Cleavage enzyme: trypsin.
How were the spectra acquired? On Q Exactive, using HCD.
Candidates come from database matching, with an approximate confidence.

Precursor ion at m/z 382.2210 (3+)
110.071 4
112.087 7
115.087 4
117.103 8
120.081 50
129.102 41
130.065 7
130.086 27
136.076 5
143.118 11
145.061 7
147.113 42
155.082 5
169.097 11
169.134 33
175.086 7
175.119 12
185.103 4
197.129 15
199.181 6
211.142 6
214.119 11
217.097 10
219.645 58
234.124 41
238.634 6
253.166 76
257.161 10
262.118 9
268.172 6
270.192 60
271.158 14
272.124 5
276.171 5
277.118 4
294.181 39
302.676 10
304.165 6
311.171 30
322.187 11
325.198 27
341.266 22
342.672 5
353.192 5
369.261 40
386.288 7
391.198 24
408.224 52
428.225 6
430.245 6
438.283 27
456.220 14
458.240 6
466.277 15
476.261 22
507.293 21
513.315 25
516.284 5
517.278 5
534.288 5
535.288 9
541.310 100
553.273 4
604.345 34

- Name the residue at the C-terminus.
  Lysine (K)

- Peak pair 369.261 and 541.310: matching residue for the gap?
  The match is aspartate (D) with carbamidomethylation: gap 172.049, residue mass 172.048.

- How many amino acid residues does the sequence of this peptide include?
  The peptide is 9 residues long.

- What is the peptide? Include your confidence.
  1. LRVD[Carbamidomethyl]PVNFK: 90%

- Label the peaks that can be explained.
  y(1) at 147.11 | y(2) at 294.18 | y(3) at 408.22 | y(4) at 507.29 | y(5) at 604.35 | y(5)++ at 302.68 | y(8)++ at 516.28 | b(2) at 270.19 | b(3) at 369.26 | b(4) at 541.31 | b(4)++ at 271.16 | y(1)-H2O at 129.10 | y(1)-NH3 at 130.09 | y(2)-H2O at 276.17 | y(3)-NH3 at 391.20 | b(2)-NH3 at 253.17 | b(5)-NH3++ at 311.17 | a(3) at 341.27 | a(4) at 513.32 | int. PV-CO at 169.13 | int. PV at 197.13 | int. VN at 214.12 | int. NF-CO at 234.12 | int. NF at 262.12 | int. VD[Carbamidomethyl] at 272.12 | int. RVD[Carbamidomethyl] at 428.23 | int. PVNF at 458.24 | imm(R-NH3) at 112.09 | imm(F) at 120.08

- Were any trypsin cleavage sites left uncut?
  1 left uncut: after R2.

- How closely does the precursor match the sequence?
  The calculated m/z is 382.2206, so the error is +1.0 ppm.

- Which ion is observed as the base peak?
  The ion observed at m/z 541.310 is b(4). It represents the first 4 residues (LRVD), charge 1+.